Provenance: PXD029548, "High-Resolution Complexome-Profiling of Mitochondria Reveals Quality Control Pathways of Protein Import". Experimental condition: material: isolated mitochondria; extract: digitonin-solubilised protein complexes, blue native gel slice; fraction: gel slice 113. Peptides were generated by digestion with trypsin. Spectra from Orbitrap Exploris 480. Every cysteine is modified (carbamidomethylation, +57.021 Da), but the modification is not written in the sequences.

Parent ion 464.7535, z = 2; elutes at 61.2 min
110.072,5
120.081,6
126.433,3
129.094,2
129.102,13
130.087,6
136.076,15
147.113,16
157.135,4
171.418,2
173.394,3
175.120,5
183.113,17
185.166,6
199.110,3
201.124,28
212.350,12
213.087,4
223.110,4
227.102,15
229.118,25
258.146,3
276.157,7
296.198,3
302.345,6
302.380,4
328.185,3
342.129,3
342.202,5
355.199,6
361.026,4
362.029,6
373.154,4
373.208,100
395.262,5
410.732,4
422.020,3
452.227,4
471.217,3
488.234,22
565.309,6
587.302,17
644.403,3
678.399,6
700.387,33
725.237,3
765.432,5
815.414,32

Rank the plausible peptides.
{"LDLVDPEK": "high, 99%"}

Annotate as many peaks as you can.
129.102  y1-H2O
130.087  y1-NH3
147.113  y1
199.110  int. PE-CO
201.124  a2
213.087  int. DP
227.102  int. PE
229.118  b2
258.146  y2-H2O
276.157  y2
328.185  int. DLV
342.129  int. DPE
342.202  b3
355.199  y3-H2O
373.208  y3
488.234  y4
587.302  y5
700.387  y6
815.414  y7

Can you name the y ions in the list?
y1, y2, y3, y4, y5, y6 and y7.

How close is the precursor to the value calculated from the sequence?
Calculated m/z: 464.7529; error: +1.2 ppm.

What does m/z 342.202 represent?
m/z: 342.202 | Ion: b3 | Description: the first 3 residues (LDL), charge 1+

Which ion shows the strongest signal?
m/z 373.208 is y3: the last 3 residues (PEK), charge 1+.